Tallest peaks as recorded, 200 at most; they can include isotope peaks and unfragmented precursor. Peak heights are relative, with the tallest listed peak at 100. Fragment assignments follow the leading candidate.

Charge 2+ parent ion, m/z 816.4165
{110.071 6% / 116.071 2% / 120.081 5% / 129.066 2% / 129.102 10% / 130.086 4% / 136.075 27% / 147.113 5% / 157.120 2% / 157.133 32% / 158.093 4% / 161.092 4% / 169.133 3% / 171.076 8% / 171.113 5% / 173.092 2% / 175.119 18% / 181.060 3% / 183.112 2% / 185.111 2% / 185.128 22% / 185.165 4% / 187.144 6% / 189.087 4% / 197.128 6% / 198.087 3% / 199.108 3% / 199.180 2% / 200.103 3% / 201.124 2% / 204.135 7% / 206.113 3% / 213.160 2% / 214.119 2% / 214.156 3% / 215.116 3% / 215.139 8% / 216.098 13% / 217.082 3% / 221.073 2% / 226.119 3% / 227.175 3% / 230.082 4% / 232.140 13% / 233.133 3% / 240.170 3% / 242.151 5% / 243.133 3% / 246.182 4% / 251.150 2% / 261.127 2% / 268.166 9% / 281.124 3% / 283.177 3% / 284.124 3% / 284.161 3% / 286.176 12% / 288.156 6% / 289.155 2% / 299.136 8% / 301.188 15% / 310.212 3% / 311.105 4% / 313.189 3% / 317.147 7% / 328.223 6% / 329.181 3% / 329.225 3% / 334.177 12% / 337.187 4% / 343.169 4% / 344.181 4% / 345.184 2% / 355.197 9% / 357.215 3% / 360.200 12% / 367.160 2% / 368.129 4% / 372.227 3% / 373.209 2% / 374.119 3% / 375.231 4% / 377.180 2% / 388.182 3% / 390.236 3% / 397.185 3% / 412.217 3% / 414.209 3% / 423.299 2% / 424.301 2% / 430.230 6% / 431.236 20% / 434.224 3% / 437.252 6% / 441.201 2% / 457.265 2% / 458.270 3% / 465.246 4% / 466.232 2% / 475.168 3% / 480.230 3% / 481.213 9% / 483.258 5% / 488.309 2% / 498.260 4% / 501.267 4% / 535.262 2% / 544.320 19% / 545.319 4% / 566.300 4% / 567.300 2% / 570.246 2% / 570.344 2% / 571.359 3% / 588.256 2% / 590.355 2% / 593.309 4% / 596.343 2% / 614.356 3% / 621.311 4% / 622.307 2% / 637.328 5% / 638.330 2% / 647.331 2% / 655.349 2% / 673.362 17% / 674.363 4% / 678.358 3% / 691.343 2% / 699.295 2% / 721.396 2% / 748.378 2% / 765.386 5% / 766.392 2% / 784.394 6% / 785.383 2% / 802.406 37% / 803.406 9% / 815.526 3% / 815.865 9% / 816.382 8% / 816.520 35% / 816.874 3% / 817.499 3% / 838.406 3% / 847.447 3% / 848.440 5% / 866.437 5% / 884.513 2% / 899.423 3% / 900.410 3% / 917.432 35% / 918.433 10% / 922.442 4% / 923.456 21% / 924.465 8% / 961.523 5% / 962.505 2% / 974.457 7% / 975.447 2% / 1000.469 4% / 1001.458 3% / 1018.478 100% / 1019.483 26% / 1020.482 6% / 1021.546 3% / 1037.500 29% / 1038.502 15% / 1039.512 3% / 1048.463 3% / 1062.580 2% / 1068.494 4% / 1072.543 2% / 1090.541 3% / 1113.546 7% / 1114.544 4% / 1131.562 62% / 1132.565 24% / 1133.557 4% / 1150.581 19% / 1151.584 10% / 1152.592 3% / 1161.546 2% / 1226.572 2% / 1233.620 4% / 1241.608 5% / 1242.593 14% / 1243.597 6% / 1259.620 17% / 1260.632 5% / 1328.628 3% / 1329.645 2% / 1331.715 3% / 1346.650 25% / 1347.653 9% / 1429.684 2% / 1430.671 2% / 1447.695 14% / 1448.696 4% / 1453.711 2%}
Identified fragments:
y1: 175.119
y2: 232.140
y3: 360.200
y4: 431.236
y5: 544.320
y6: 673.362
y7: 802.406
y8: 917.432
y9: 1018.478
y10: 1131.562
y11: 1259.620
y12: 1346.650
y13: 1447.695
b2: 185.128
b3: 286.176
b4: 373.209
b5: 501.267
b6: 614.356
y1-NH3: 158.093
y2-NH3: 215.116
y3-NH3: 343.169
y4-NH3: 414.209
y6-H2O: 655.349
y7-H2O: 784.394
y7-NH3: 785.383
y8-H2O: 899.423
y8-NH3: 900.410
y9-H2O: 1000.469
y9-NH3: 1001.458
y10-H2O: 1113.546
y11-H2O: 1241.608
y11-NH3: 1242.593
y11-H2O(2+): 621.311
y13-H2O: 1429.684
y13-NH3: 1430.671
b3-H2O: 268.166
b4-H2O: 355.197
b5-H2O: 483.258
b6-H2O: 596.343
a2: 157.133
internal TS-CO: 161.092
internal TS-H2O: 171.076
internal LT-CO: 187.144
internal TS: 189.087
internal LT-H2O: 197.128
internal SQ-H2O: 198.087
internal AQ: 200.103
internal QL-CO: 214.156
internal LT: 215.139
internal SQ: 216.098
internal TD: 217.082
internal QL: 242.151
internal EL: 243.133
internal TSQ-H2O: 299.136
internal LAQ: 313.189
internal TSQ: 317.147
internal SQL: 329.181
internal DEE: 374.119
internal LTSQ: 430.230
internal TDEE: 475.168
y5 isotope: 545.319
y6 isotope: 674.363
y7 isotope: 803.406
y8 isotope: 918.433
y9 isotope: 1019.483
y9 2nd isotope: 1020.482
y10-H2O isotope: 1114.544
y10 isotope: 1132.565
y11-NH3 isotope: 1243.597
y11 isotope: 1260.632
y12 isotope: 1347.653
y13 isotope: 1448.696
Peptide candidates:
1) ALTSQLTDEELAQGR, probability 99%
PTMs: none; Elemental formula: C67H114N20O27; Theoretical neutral mass: 1630.8162 Da; Share of listed intensity explained: 57%; Backbone bonds with an ion: 13 of 14; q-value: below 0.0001; Protein: NAD-dependent malic enzyme, mitochondrial (ME2, P23368); Residues: 497-511; Taxon: Homo sapiens; Observed mass: 1630.818 Da

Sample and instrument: Source organism: Homo sapiens. Recorded for this sample: strain: HEK293T; material: cells; genotype: overexpression of Flag-tagged Amuc_2172; treatment: bait: Flag-Amuc_2172; extract: anti-Flag immunoprecipitation. The protein sample was treated with trypsin for digestion. The spectra come from Orbitrap Fusion Lumos, and fragmentation was by HCD.